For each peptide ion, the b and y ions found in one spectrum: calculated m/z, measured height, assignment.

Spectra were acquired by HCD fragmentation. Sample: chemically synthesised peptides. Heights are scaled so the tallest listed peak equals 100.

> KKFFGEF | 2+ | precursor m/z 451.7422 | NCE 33
Peak: 166.086, Intensity: 100 (y1);
Peak: 257.197, Intensity: 7 (b2);
Peak: 276.171, Intensity: 2 (b4 2+);
Peak: 404.266, Intensity: 6 (b3);
Peak: 499.219, Intensity: 3 (y4);
Peak: 551.334, Intensity: 3 (b4);
Peak: 608.355, Intensity: 6 (b5);
Peak: 737.398, Intensity: 19 (b6);
Peak: 774.382, Intensity: 8 (y6)

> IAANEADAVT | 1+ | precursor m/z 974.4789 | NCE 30
Peak: 185.128, Intensity: 41 (b2);
Peak: 256.166, Intensity: 42 (b3);
Peak: 370.208, Intensity: 29 (b4);
Peak: 499.251, Intensity: 69 (b5);
Peak: 570.288, Intensity: 36 (b6);
Peak: 685.315, Intensity: 100 (b7);
Peak: 756.352, Intensity: 85 (b8);
Peak: 855.421, Intensity: 56 (b9)

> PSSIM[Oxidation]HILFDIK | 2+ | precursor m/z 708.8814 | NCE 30
Peak: 147.113, Intensity: 41 (y1);
Peak: 185.092, Intensity: 9 (b2);
Peak: 260.197, Intensity: 100 (y2);
Peak: 272.124, Intensity: 15 (b3);
Peak: 375.224, Intensity: 16 (y3);
Peak: 385.208, Intensity: 6 (b4);
Peak: 448.239, Intensity: 9 (b8 2+);
Peak: 516.781, Intensity: 2 (y8 2+);
Peak: 521.773, Intensity: 3 (b9 2+);
Peak: 522.292, Intensity: 23 (y4);
Peak: 532.244, Intensity: 6 (b5);
Peak: 573.323, Intensity: 2 (y9 2+);
Peak: 579.287, Intensity: 59 (b10 2+);
Peak: 616.839, Intensity: 25 (y10 2+);
Peak: 635.376, Intensity: 29 (y5);
Peak: 635.829, Intensity: 2 (b11 2+);
Peak: 660.355, Intensity: 25 (y11 2+);
Peak: 669.302, Intensity: 12 (b6);
Peak: 748.460, Intensity: 16 (y6);
Peak: 782.387, Intensity: 22 (b7);
Peak: 885.519, Intensity: 27 (y7);
Peak: 895.471, Intensity: 17 (b8);
Peak: 1032.555, Intensity: 20 (y8);
Peak: 1042.539, Intensity: 11 (b9);
Peak: 1145.639, Intensity: 8 (y9);
Peak: 1157.566, Intensity: 53 (b10);
Peak: 1232.671, Intensity: 7 (y10);
Peak: 1270.650, Intensity: 9 (b11);
Peak: 1319.703, Intensity: 7 (y11)

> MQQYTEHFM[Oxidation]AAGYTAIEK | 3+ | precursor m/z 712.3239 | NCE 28
Peak: 147.113, Intensity: 12 (y1);
Peak: 260.106, Intensity: 98 (b2);
Peak: 276.155, Intensity: 18 (y2);
Peak: 388.165, Intensity: 26 (b3);
Peak: 389.239, Intensity: 4 (y3);
Peak: 460.277, Intensity: 9 (y4);
Peak: 533.227, Intensity: 3 (b8 2+);
Peak: 561.324, Intensity: 8 (y5);
Peak: 606.744, Intensity: 3 (b9 2+);
Peak: 609.297, Intensity: 5 (y11 2+);
Peak: 642.263, Intensity: 3 (b10 2+);
Peak: 677.827, Intensity: 20 (y12 2+);
Peak: 724.388, Intensity: 4 (y6);
Peak: 742.348, Intensity: 7 (y13 2+);
Peak: 781.409, Intensity: 31 (y7);
Peak: 792.872, Intensity: 31 (y14 2+);
Peak: 852.446, Intensity: 15 (y8);
Peak: 874.403, Intensity: 66 (y15 2+);
Peak: 923.483, Intensity: 20 (y9);
Peak: 930.408, Intensity: 86 (b16 2+);
Peak: 938.433, Intensity: 100 (y16 2+);
Peak: 1002.462, Intensity: 13 (y17 2+);
Peak: 1070.519, Intensity: 10 (y10);
Peak: 1217.587, Intensity: 9 (y11)

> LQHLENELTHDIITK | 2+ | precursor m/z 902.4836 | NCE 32
Peak: 147.113, Intensity: 6 (y1);
Peak: 242.150, Intensity: 13 (b2);
Peak: 248.160, Intensity: 35 (y2);
Peak: 361.245, Intensity: 20 (y3);
Peak: 379.209, Intensity: 63 (b3);
Peak: 474.329, Intensity: 13 (y4);
Peak: 492.293, Intensity: 15 (b4);
Peak: 589.356, Intensity: 11 (y5);
Peak: 608.309, Intensity: 5 (b10 2+);
Peak: 621.336, Intensity: 10 (b5);
Peak: 665.823, Intensity: 100 (b11 2+);
Peak: 713.383, Intensity: 6 (y12 2+);
Peak: 722.365, Intensity: 38 (b12 2+);
Peak: 726.414, Intensity: 12 (y6);
Peak: 735.378, Intensity: 5 (b6);
Peak: 778.907, Intensity: 10 (b13 2+);
Peak: 781.912, Intensity: 95 (y13 2+);
Peak: 827.462, Intensity: 15 (y7);
Peak: 829.431, Intensity: 5 (b14 2+);
Peak: 845.942, Intensity: 3 (y14 2+);
Peak: 864.421, Intensity: 11 (b7);
Peak: 940.546, Intensity: 13 (y8);
Peak: 977.505, Intensity: 7 (b8);
Peak: 1069.589, Intensity: 9 (y9);
Peak: 1078.553, Intensity: 6 (b9);
Peak: 1183.632, Intensity: 22 (y10);
Peak: 1215.612, Intensity: 2 (b10);
Peak: 1312.674, Intensity: 46 (y11);
Peak: 1330.639, Intensity: 17 (b11);
Peak: 1425.758, Intensity: 38 (y12);
Peak: 1443.723, Intensity: 10 (b12);
Peak: 1556.807, Intensity: 8 (b13);
Peak: 1562.817, Intensity: 17 (y13)

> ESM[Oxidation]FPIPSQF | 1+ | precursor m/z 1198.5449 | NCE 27
Peak: 294.145, Intensity: 8 (y2);
Peak: 364.117, Intensity: 15 (b3);
Peak: 381.177, Intensity: 4 (y3);
Peak: 478.230, Intensity: 100 (y4);
Peak: 511.186, Intensity: 18 (b4);
Peak: 591.314, Intensity: 1 (y5);
Peak: 608.238, Intensity: 14 (b5);
Peak: 688.366, Intensity: 29 (y6);
Peak: 721.323, Intensity: 20 (b6);
Peak: 818.375, Intensity: 1 (b7);
Peak: 835.435, Intensity: 8 (y7);
Peak: 905.407, Intensity: 3 (b8);
Peak: 1033.466, Intensity: 3 (b9)

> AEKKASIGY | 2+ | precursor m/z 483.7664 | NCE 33
Peak: 182.081, Intensity: 97 (y1);
Peak: 201.087, Intensity: 29 (b2);
Peak: 239.103, Intensity: 100 (y2);
Peak: 329.182, Intensity: 6 (b3);
Peak: 352.187, Intensity: 4 (y3);
Peak: 364.719, Intensity: 2 (b7 2+);
Peak: 383.727, Intensity: 20 (y7 2+);
Peak: 393.229, Intensity: 4 (b8 2+);
Peak: 448.248, Intensity: 10 (y8 2+);
Peak: 457.277, Intensity: 12 (b4);
Peak: 615.346, Intensity: 17 (b6);
Peak: 638.351, Intensity: 31 (y6);
Peak: 728.430, Intensity: 26 (b7);
Peak: 766.446, Intensity: 56 (y7);
Peak: 785.452, Intensity: 18 (b8);
Peak: 895.488, Intensity: 5 (y8)

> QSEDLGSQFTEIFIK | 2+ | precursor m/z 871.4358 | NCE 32
Peak: 147.113, Intensity: 44 (y1);
Peak: 216.098, Intensity: 26 (b2);
Peak: 260.197, Intensity: 29 (y2);
Peak: 345.140, Intensity: 14 (b3);
Peak: 407.265, Intensity: 59 (y3);
Peak: 460.167, Intensity: 19 (b4);
Peak: 520.349, Intensity: 32 (y4);
Peak: 630.273, Intensity: 4 (b6);
Peak: 649.392, Intensity: 12 (y5);
Peak: 750.440, Intensity: 32 (y6);
Peak: 897.508, Intensity: 33 (y7);
Peak: 1025.567, Intensity: 16 (y8);
Peak: 1112.599, Intensity: 28 (y9);
Peak: 1169.620, Intensity: 100 (y10);
Peak: 1282.704, Intensity: 22 (y11);
Peak: 1397.731, Intensity: 16 (y12);
Peak: 1526.774, Intensity: 11 (y13)

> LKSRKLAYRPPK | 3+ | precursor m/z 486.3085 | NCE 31
Peak: 147.113, Intensity: 15 (y1);
Peak: 171.113, Intensity: 4 (y3 2+);
Peak: 242.186, Intensity: 4 (b2);
Peak: 244.166, Intensity: 11 (y2);
Peak: 307.211, Intensity: 3 (b5 2+);
Peak: 341.218, Intensity: 7 (y3);
Peak: 363.753, Intensity: 9 (b6 2+);
Peak: 366.214, Intensity: 2 (y6 2+);
Peak: 399.271, Intensity: 5 (b7 2+);
Peak: 422.756, Intensity: 2 (y7 2+);
Peak: 485.319, Intensity: 2 (b4);
Peak: 497.319, Intensity: 3 (y4);
Peak: 558.854, Intensity: 5 (b9 2+);
Peak: 564.854, Intensity: 2 (y9 2+);
Peak: 608.370, Intensity: 100 (y10 2+);
Peak: 613.414, Intensity: 4 (b5);
Peak: 655.906, Intensity: 2 (b11 2+);
Peak: 660.383, Intensity: 8 (y5);
Peak: 672.417, Intensity: 66 (y11 2+);
Peak: 731.420, Intensity: 13 (y6);
Peak: 844.504, Intensity: 3 (y7)

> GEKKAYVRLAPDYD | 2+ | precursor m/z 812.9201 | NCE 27
Peak: 297.108, Intensity: 8 (y2);
Peak: 315.166, Intensity: 8 (b3);
Peak: 443.261, Intensity: 25 (b4);
Peak: 509.188, Intensity: 100 (y4);
Peak: 514.298, Intensity: 33 (b5);
Peak: 558.830, Intensity: 17 (b10 2+);
Peak: 580.225, Intensity: 17 (y5);
Peak: 607.356, Intensity: 8 (b11 2+);
Peak: 655.841, Intensity: 25 (y11 2+);
Peak: 664.870, Intensity: 92 (b12 2+);
Peak: 677.362, Intensity: 8 (b6);
Peak: 719.888, Intensity: 83 (y12 2+);
Peak: 746.401, Intensity: 58 (b13 2+);
Peak: 776.430, Intensity: 8 (b7);
Peak: 849.410, Intensity: 25 (y7);
Peak: 948.479, Intensity: 25 (y8);
Peak: 1111.542, Intensity: 58 (y9);
Peak: 1116.652, Intensity: 83 (b10);
Peak: 1182.579, Intensity: 100 (y10);
Peak: 1310.674, Intensity: 42 (y11)

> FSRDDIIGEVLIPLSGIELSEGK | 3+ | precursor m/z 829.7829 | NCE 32
Peak: 147.113, Intensity: 2 (y1);
Peak: 204.134, Intensity: 5 (y2);
Peak: 333.177, Intensity: 2 (y3);
Peak: 420.209, Intensity: 8 (y4);
Peak: 424.219, Intensity: 1 (b7 2+);
Peak: 452.730, Intensity: 2 (b8 2+);
Peak: 517.251, Intensity: 21 (b9 2+);
Peak: 533.293, Intensity: 8 (y5);
Peak: 565.309, Intensity: 24 (y11 2+);
Peak: 566.785, Intensity: 15 (b10 2+);
Peak: 621.263, Intensity: 5 (b5);
Peak: 621.851, Intensity: 3 (y12 2+);
Peak: 623.327, Intensity: 3 (b11 2+);
Peak: 662.336, Intensity: 10 (y6);
Peak: 734.347, Intensity: 8 (b6);
Peak: 775.420, Intensity: 3 (y7);
Peak: 832.441, Intensity: 14 (y8);
Peak: 847.431, Intensity: 12 (b7);
Peak: 904.452, Intensity: 6 (b8);
Peak: 919.473, Intensity: 27 (y9);
Peak: 1032.557, Intensity: 8 (y10);
Peak: 1033.495, Intensity: 47 (b9);
Peak: 1129.610, Intensity: 100 (y11);
Peak: 1132.563, Intensity: 41 (b10);
Peak: 1242.694, Intensity: 8 (y12);
Peak: 1245.647, Intensity: 37 (b11);
Peak: 1355.778, Intensity: 3 (y13);
Peak: 1358.731, Intensity: 18 (b12)

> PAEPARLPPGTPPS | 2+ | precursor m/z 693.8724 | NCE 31
Peak: 169.097, Intensity: 55 (b2);
Peak: 203.103, Intensity: 8 (y2);
Peak: 298.140, Intensity: 100 (b3);
Peak: 300.155, Intensity: 41 (y3);
Peak: 395.193, Intensity: 8 (b4);
Peak: 461.261, Intensity: 2 (y9 2+);
Peak: 466.230, Intensity: 26 (b5);
Peak: 544.298, Intensity: 2 (b11 2+);
Peak: 545.306, Intensity: 19 (y11 2+);
Peak: 609.828, Intensity: 2 (y12 2+);
Peak: 652.330, Intensity: 3 (y7);
Peak: 735.415, Intensity: 3 (b7);
Peak: 832.468, Intensity: 2 (b8);
Peak: 921.515, Intensity: 15 (y9);
Peak: 986.542, Intensity: 3 (b10);
Peak: 992.552, Intensity: 7 (y10);
Peak: 1087.589, Intensity: 16 (b11);
Peak: 1089.605, Intensity: 72 (y11);
Peak: 1218.648, Intensity: 5 (y12);
Peak: 1289.685, Intensity: 5 (y13)

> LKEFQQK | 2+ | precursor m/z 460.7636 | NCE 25
Peak: 147.113, Intensity: 8 (y1);
Peak: 242.186, Intensity: 28 (b2);
Peak: 275.171, Intensity: 4 (y2);
Peak: 371.229, Intensity: 7 (b3);
Peak: 403.230, Intensity: 3 (y3);
Peak: 404.222, Intensity: 55 (y6 2+);
Peak: 518.297, Intensity: 2 (b4);
Peak: 550.298, Intensity: 18 (y4);
Peak: 646.356, Intensity: 3 (b5);
Peak: 679.341, Intensity: 100 (y5);
Peak: 774.414, Intensity: 3 (b6);
Peak: 807.436, Intensity: 10 (y6)

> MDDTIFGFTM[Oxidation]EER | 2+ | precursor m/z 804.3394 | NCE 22
Peak: 175.119, Intensity: 4 (y1);
Peak: 247.075, Intensity: 4 (b2);
Peak: 304.162, Intensity: 2 (y2);
Peak: 362.102, Intensity: 7 (b3);
Peak: 433.204, Intensity: 2 (y3);
Peak: 463.149, Intensity: 21 (b4);
Peak: 516.726, Intensity: 3 (y8 2+);
Peak: 576.233, Intensity: 22 (b5);
Peak: 580.240, Intensity: 2 (y4);
Peak: 681.287, Intensity: 19 (y5);
Peak: 723.302, Intensity: 10 (b6);
Peak: 738.819, Intensity: 2 (y12 2+);
Peak: 780.323, Intensity: 3 (b7);
Peak: 828.356, Intensity: 14 (y6);
Peak: 885.377, Intensity: 56 (y7);
Peak: 927.392, Intensity: 3 (b8);
Peak: 1032.446, Intensity: 100 (y8);
Peak: 1145.530, Intensity: 12 (y9);
Peak: 1246.577, Intensity: 3 (y10);
Peak: 1361.604, Intensity: 3 (y11);
Peak: 1476.631, Intensity: 2 (y12)